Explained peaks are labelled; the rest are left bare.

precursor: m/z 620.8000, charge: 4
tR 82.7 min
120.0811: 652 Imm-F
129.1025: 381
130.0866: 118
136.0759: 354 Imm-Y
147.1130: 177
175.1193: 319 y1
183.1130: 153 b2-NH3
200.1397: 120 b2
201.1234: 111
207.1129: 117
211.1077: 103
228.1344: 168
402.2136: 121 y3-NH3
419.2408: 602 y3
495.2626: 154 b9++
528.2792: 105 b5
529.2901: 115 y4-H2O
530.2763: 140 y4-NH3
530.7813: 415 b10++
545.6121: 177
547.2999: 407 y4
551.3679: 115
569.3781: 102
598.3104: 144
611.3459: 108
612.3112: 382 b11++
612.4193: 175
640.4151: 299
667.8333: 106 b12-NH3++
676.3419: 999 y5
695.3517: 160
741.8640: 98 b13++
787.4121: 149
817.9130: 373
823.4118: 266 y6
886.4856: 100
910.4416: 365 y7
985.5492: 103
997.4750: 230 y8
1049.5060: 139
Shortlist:
  KAEAQPVHQAYQMSSFEQPFR picked at isotope +1, probability 90%
PTMs: none
Formula: C110H163N31O33S
Calculated mass: 2478.1750 Da
Cleavages seen: 12 of 20
Residues the ladder does not order: K1-A2, E3-Q5, P6-Q9, Q12-M13, P19-F20

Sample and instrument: The sample comes from Homo sapiens. Sample details: run type: fraction series; strain: HEK293; material: cells; dose: 250 µg peptide; fraction: 06. Cleaved with trypsin. The spectra were recorded with HCD fragmentation.